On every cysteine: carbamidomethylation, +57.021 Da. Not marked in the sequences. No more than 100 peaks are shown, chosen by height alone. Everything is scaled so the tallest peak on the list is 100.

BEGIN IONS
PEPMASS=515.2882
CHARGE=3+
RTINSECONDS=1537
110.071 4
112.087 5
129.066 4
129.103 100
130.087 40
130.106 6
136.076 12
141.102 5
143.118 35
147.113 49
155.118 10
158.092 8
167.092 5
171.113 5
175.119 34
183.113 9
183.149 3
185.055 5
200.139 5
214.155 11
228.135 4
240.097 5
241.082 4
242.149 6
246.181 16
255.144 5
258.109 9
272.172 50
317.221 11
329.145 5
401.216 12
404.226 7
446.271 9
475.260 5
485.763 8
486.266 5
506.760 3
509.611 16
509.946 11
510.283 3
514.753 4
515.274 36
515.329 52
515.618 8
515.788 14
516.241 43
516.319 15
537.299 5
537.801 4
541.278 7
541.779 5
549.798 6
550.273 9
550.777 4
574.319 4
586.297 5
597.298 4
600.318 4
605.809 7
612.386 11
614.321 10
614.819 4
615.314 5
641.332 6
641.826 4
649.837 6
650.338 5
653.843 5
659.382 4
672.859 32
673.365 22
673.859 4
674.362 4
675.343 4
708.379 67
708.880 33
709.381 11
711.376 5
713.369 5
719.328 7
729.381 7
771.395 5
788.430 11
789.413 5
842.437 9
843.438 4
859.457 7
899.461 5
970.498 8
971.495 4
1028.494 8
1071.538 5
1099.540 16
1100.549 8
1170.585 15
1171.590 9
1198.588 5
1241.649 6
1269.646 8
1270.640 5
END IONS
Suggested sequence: KAGVDRETIQEAVK
Match probability: 99%
Calculated mass: 1542.8366 Da
Error: +4.0 ppm
Cleavages seen: 8 of 13
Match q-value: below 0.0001
Protein: Alkyl hydroperoxide reductase AhpD (ahpD, A0ABY6IEJ6)
Taxon: Streptomyces peucetius
Order not shown by the fragments: G3-D5, R6-I9
Assignments: 147.113: y1, 246.181: y2, 317.221: y3, 574.319: y5, 537.299: y9++, 672.859: y12++, 708.379: y13++, 200.139: b2, 485.763: b9++, 549.798: b10++, 614.321: b11++, 649.837: b12++, 129.103: y1-H2O, 130.087: y1-NH3, 586.297: y10-NH3++, 183.113: b2-NH3, 541.278: b10-NH3++, 605.809: b11-NH3++, 641.332: b12-NH3++, 509.611: precursor-NH3+++, 228.135: internal AGV, 329.145: internal QEA, 112.087: imm(R-NH3), 130.106: y1-H2O isotope, 486.266: b9++ isotope, 509.946: precursor-NH3+++ isotope, 510.283: precursor-NH3+++ 2nd isotope, 537.801: y9++ isotope, 541.779: b10-NH3++ isotope, 614.819: b11++ isotope, 650.338: b12++ isotope, 673.365: y12++ isotope, 708.880: y13++ isotope, 709.381: y13++ 2nd isotope

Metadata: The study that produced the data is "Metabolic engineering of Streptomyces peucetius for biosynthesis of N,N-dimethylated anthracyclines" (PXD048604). The biological material was derived from Streptomyces peucetius subsp. caesius. Cleavage enzyme: trypsin. Acquisition: HCD on Q Exactive HF.